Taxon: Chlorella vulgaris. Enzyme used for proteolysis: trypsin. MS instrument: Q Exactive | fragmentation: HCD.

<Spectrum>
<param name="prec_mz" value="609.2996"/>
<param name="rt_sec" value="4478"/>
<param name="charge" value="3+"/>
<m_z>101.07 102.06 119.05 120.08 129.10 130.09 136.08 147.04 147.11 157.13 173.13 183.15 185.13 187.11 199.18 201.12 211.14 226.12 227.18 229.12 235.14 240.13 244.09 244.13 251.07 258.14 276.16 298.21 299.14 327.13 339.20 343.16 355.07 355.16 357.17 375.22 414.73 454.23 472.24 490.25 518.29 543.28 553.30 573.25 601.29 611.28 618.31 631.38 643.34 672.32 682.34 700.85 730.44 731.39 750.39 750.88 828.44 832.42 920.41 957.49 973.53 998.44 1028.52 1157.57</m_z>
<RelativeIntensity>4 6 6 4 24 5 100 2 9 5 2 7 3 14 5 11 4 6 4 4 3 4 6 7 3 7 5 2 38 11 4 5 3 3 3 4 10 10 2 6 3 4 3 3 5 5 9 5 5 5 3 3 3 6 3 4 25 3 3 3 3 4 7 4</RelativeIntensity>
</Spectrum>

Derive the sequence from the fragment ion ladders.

Precursor at m/z 609.2996 and 3+, hence neutral mass 1824.877 Da.

The y ladder begins at 19.018 (water plus a proton) and is read from the C-terminus:
y1 147.11: +128.09 = K
y2 276.16: +129.05 = E
y3 375.22: +99.06 = V
y4 490.25: +115.03 = D
y5 618.31: +128.06 = Q
y6 731.39: +113.08 = L/I
y7 828.44: +97.05 = P
y8 957.49: +129.05 = E
y9 1028.52: +71.03 = A
y10 1157.57: +129.05 = E
Step from the last y ion to MH+: 668.31 = a gap that this step does not resolve

Here is the b series, read from the N-terminus and starting from a proton (1.007):
b2 327.13: +326.12 = perhaps Y + Y
b(n) 998.44: +671.31 = a gap that this step does not resolve

From b 327.13, y 1157.57 and the neutral mass: 342.19 = maybe R + W; order not shown

From these steps alone: [326.12 Da][342.19 Da]EAEPLQDVEK. I and L are not distinguished.

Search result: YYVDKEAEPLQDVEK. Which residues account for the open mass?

326.12 Da is YY, whose residues add up to 326.127.
342.19 Da is VDK, whose residues add up to 342.190.
The whole peptide comes to 1824.878 Da, against 1824.877 measured.

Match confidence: 99%
Marked peaks:
101.07	Q immonium
102.06	E immonium
129.10	y1-H2O
130.09	y1-NH3
136.08	Y immonium
147.11	y1
183.15	PL-CO internal
201.12	VE-CO internal
211.14	PL internal
229.12	VE internal
244.09	QD internal
244.13	DK internal
258.14	y2-H2O
276.16	y2
299.14	a2
327.13	b2
339.20	PLQ internal
343.16	QDV internal
357.17	LQD internal
375.22	y3
414.73	y7 2+
454.23	PLQD internal
472.24	y4-H2O
490.25	y4
553.30	PLQDV internal
618.31	y5
643.34	y11 2+
682.34	PLQDVE internal
700.85	y12 2+
731.39	y6
750.39	y13 2+
750.88	y13 2+ iso1
828.44	y7
957.49	y8
998.44	b8
1028.52	y9
1157.57	y10